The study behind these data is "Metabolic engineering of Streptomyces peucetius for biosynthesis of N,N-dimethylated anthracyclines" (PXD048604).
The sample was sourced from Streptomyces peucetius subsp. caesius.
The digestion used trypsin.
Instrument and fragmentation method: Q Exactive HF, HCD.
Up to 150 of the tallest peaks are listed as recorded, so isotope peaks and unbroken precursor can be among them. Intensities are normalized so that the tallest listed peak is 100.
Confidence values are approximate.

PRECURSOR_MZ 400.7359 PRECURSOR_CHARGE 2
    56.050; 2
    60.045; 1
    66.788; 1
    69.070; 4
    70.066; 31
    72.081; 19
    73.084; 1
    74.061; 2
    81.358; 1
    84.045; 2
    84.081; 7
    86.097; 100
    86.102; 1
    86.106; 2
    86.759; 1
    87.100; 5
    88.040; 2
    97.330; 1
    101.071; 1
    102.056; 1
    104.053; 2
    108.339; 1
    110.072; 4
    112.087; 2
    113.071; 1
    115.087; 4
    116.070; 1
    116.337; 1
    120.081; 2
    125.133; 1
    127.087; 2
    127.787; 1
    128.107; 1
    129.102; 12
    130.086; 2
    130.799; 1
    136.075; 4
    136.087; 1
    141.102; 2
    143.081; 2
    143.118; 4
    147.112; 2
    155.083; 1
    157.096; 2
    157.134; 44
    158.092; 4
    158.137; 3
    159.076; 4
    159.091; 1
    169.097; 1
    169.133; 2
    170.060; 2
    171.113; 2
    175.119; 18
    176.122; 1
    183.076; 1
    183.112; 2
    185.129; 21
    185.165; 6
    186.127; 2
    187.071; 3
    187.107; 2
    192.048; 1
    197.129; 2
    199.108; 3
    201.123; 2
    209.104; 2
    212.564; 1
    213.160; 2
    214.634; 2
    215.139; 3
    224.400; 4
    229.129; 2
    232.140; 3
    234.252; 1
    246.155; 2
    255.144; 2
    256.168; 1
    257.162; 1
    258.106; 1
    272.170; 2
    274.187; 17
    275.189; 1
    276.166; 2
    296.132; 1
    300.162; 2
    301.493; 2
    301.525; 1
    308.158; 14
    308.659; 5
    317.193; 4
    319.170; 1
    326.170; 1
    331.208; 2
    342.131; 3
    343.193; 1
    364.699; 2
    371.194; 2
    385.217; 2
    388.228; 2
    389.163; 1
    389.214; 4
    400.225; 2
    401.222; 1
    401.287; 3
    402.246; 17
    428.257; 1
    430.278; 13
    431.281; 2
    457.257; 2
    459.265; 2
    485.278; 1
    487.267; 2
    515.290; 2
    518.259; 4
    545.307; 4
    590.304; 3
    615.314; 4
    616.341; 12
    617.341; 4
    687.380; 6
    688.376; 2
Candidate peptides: {"IAADIAAR": 0.99}
Mods: none
Calculated monoisotopic mass: 799.4552 Da
Explained intensity: 47%
Cleavages seen: 7 of 7
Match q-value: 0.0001
Fragment assignments:
175.119 → y1+
246.155 → y2+
317.193 → y3+
430.278 → y4+
545.307 → y5+
616.341 → y6+
687.380 → y7+
185.129 → b2+
256.168 → b3+
371.194 → b4+
158.092 → y1-NH3+
229.129 → y2-NH3+
157.134 → a2+
115.087 → internal AA-CO
143.081 → internal AA
159.076 → internal AD-CO
187.071 → internal AD
258.106 → internal AAD
86.097 → immonium L/I
88.040 → immonium D
112.087 → immonium R-NH3
158.137 → a2+ 13C
176.122 → y1+ 13C
431.281 → y4+ 13C
617.341 → y6+ 13C